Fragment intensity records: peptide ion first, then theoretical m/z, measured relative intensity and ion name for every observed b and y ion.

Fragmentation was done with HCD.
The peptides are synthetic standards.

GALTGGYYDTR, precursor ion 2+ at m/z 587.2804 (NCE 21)
129.066; 3 [b2] | 175.119; 2 [y1] | 242.150; 42 [b3] | 276.167; 20 [y2] | 343.198; 51 [b4] |
387.674; 1 [y6 2+] | 391.194; 6 [y3] | 400.219; 10 [b5] | 416.185; 1 [y7 2+] | 457.241; 4 [b6] |
466.709; 28 [y8 2+] | 523.251; 48 [y9 2+] | 554.257; 20 [y4] | 558.770; 2 [y10 2+] | 620.304; 5 [b7] |
717.320; 12 [y5] | 774.342; 34 [y6] | 783.367; 2 [b8] | 831.363; 100 [y7] | 898.394; 4 [b9] |
932.411; 77 [y8] | 999.442; 1 [b10] | 1045.495; 3 [y9]

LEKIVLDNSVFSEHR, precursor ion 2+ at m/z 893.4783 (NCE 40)
175.119; 100 [y1] | 243.134; 27 [b2] | 312.178; 90 [y2] | 371.229; 41 [b3] | 441.220; 10 [y3] |
484.313; 82 [b4] | 528.253; 22 [y4] | 583.381; 13 [b5] | 675.321; 26 [y5] | 774.389; 12 [y6] |
806.422; 4 [b14 2+] | 861.421; 22 [y7] | 975.464; 75 [y8] | 1090.491; 49 [y9] | 1203.575; 63 [y10] |
1302.644; 68 [y11] | 1415.728; 21 [y12] | 1543.823; 3 [y13]

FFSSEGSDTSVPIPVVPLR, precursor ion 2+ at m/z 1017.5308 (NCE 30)
175.119; 4 [y1] | 295.144; 9 [b2] | 382.176; 5 [b3] | 385.256; 33 [y3] | 469.208; 1 [b4] |
484.324; 12 [y4] | 583.393; 2 [y5] | 589.369; 1 [y11 2+] | 598.251; 3 [b5] | 680.445; 61 [y6] |
742.304; 1 [b7] | 783.430; 2 [y15 2+] | 793.529; 2 [y7] | 857.331; 3 [b8] | 890.582; 100 [y8] |
958.379; 2 [b9] | 989.651; 10 [y9] | 1045.411; 2 [b10] | 1076.683; 12 [y10] | 1177.730; 9 [y11] |
1292.757; 9 [y12] | 1379.789; 6 [y13] | 1436.811; 16 [y14] | 1565.853; 4 [y15] | 1652.885; 2 [y16] |
1739.917; 3 [y17]

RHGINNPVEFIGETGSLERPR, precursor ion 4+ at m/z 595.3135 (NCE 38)
175.119; 57 [y1] | 272.172; 17 [y2] | 289.662; 10 [b5 2+] | 346.683; 56 [b6 2+] | 395.209; 23 [b7 2+] |
407.730; 6 [y7 2+] | 428.273; 10 [y3] | 444.744; 5 [b8 2+] | 458.254; 18 [y8 2+] | 464.273; 16 [b4] |
522.775; 10 [y9 2+] | 551.286; 45 [y10 2+] | 557.315; 8 [y4] | 578.316; 28 [b5] | 607.828; 28 [y11 2+] |
681.362; 51 [y12 2+] | 692.359; 100 [b6] | 735.378; 6 [b20 3+] | 745.884; 82 [y13 2+] | 795.418; 20 [y14 2+] |
814.453; 10 [y7] | 843.944; 16 [y15 2+] | 888.480; 7 [b8] | 915.501; 7 [y8] | 1101.565; 12 [y10]

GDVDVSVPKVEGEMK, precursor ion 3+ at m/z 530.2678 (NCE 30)
147.113; 12 [y1] | 173.056; 17 [b2] | 272.124; 9 [b3] | 278.153; 22 [y2] | 387.151; 12 [b4] |
459.242; 81 [y8 2+] | 464.217; 7 [y4] | 486.219; 2 [b5] | 508.776; 14 [y9 2+] | 552.292; 35 [y10 2+] |
593.260; 8 [y5] | 601.826; 37 [y11 2+] | 659.340; 100 [y12 2+] | 708.874; 32 [y13 2+] | 820.423; 4 [y7] |
917.476; 96 [y8] | 1016.544; 4 [y9] | 1103.577; 12 [y10]

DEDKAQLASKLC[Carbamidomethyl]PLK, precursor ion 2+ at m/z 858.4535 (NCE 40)
147.113; 44 [y1] | 245.077; 51 [b2] | 260.197; 34 [y2] | 357.250; 100 [y3] | 360.104; 25 [b3] |
488.199; 12 [b4] | 517.280; 63 [y4] | 559.236; 57 [b5] | 630.364; 21 [y5] | 687.294; 16 [b6] |
758.459; 10 [y6] | 800.378; 6 [b7] | 845.491; 27 [y7] | 871.416; 5 [b8] | 916.528; 38 [y8] |
1029.613; 25 [y9] | 1157.671; 14 [y10] | 1228.708; 11 [y11]

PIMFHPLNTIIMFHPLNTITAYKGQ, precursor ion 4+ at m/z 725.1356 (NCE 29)
147.076; 100 [y1] | 211.144; 64 [b2] | 332.193; 28 [y3] | 418.728; 13 [b7 2+] | 475.749; 16 [b8 2+] |
489.253; 7 [b4] | 495.256; 21 [y4] | 526.273; 31 [b9 2+] | 566.293; 18 [y5] | 582.815; 17 [b10 2+] |
603.330; 13 [y11 2+] | 626.312; 45 [b5] | 639.357; 9 [b11 2+] | 667.341; 62 [y6] | 671.859; 9 [y12 2+] |
706.706; 35 [b18 3+] | 725.726; 68 [y19 3+] | 810.914; 15 [y14 2+] | 867.456; 24 [y15 2+] | 896.466; 24 [y23 3+] |
1031.543; 17 [y18 2+] | 1051.539; 16 [b9] | 1059.555; 32 [b18 2+] | 1205.652; 22 [y11]

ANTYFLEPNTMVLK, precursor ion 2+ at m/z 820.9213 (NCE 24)
147.113; 5 [y1] | 186.087; 11 [b2] | 260.197; 7 [y2] | 287.135; 26 [b3] | 359.265; 4 [y3] |
401.728; 1 [y7 2+] | 450.198; 10 [b4] | 490.306; 2 [y4] | 591.353; 1 [y5] | 596.326; 4 [y10 2+] |
597.267; 10 [b5] | 677.857; 3 [y11 2+] | 705.396; 1 [y6] | 710.351; 7 [b6] | 728.381; 3 [y12 2+] |
785.403; 3 [y13 2+] | 802.449; 100 [y7] | 839.393; 8 [b7] | 931.492; 56 [y8] | 1044.576; 62 [y9] |
1151.537; 1 [b10] | 1191.644; 60 [y10] | 1354.708; 13 [y11] | 1381.646; 1 [b12] | 1455.755; 3 [y12] |
1494.730; 1 [b13]

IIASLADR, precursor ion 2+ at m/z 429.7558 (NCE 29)
175.119; 12 [y1] | 227.175; 16 [b2] | 290.146; 1 [y2] | 298.213; 2 [b3] | 361.183; 4 [y3] |
385.245; 1 [b4] | 474.267; 4 [y4] | 561.299; 18 [y5] | 632.336; 100 [y6] | 745.420; 13 [y7]

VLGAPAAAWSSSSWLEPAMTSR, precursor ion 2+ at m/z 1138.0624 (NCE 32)
175.119; 5 [y1] | 213.160; 13 [b2] | 262.151; 6 [y2] | 270.181; 43 [b3] | 341.218; 9 [b4] |
363.199; 11 [y3] | 438.271; 3 [b5] | 494.239; 7 [y4] | 509.308; 7 [b6] | 565.276; 3 [y5] |
580.345; 10 [b7] | 651.382; 8 [b8] | 662.329; 100 [y6] | 791.372; 24 [y7] | 812.875; 1 [y14 2+] |
837.462; 3 [b9] | 848.393; 1 [y15 2+] | 904.456; 17 [y8] | 924.494; 2 [b10] | 967.957; 7 [y18 2+] |
1003.475; 1 [y19 2+] | 1011.526; 1 [b11] | 1088.528; 1 [y21 2+] | 1090.535; 12 [y9] | 1098.558; 1 [b12] |
1177.567; 11 [y10] | 1264.599; 12 [y11] | 1351.631; 19 [y12] | 1371.669; 1 [b14] | 1438.663; 37 [y13] |
1613.796; 1 [b16] | 1624.742; 30 [y14] | 1695.780; 18 [y15] | 1766.817; 7 [y16] | 1837.854; 3 [y17] |
1934.906; 12 [y18]